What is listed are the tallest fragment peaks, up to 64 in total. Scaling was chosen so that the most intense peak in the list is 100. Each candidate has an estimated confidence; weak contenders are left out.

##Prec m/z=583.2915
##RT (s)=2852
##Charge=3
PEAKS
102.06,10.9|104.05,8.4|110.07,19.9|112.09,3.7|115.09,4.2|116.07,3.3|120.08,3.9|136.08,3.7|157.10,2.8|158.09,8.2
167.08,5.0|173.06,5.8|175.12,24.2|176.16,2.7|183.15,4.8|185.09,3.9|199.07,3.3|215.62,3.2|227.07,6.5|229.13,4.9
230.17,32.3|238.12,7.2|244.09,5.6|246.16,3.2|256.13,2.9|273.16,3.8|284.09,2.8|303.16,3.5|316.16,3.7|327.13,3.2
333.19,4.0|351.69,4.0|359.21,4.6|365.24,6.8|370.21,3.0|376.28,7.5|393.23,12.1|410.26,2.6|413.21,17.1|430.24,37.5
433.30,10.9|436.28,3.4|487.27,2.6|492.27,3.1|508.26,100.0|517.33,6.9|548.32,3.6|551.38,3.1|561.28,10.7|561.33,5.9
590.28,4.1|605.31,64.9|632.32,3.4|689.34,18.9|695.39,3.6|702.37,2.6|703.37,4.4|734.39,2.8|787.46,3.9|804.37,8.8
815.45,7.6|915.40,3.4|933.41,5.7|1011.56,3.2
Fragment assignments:
  102.06 imm E
  104.05 imm M
  112.09 imm R-17
  136.08 imm Y
  157.10 int PS-28
  158.09 y1-17
  167.08 int PS-18
  173.06 int DG
  175.12 y1
  185.09 int PS
  215.62 y4^2
  229.13 y2-17
  230.17 tag ion
  238.12 int PSA-18
  244.09 int DGA
  246.16 y2
  256.13 int PSA
  316.16 y3-17
  333.19 y3
  365.24 a1
  393.23 b1
  413.21 y4-17
  430.24 y4
  508.26 b2
  561.28 y5
  605.31 b3
  632.32 y6
  689.34 y7
  702.37 b4
  787.46 a5
  804.37 y8
  815.45 b5
  915.40 y9-18
  933.41 y9
Peptide matches:
- [+229.1629]-YDPPLEDGAMPSAR (0.99)
Matched intensity: 76%
Backbone bonds with an ion: 13 of 13
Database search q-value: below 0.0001
Precursor neutral mass: 1746.853 Da
Order not shown by the fragments: none

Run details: The analysed material came from Mus musculus. Conditions of this sample: material: skeletal muscle. The sample was digested using trypsin. Spectrometer: Q Exactive HF.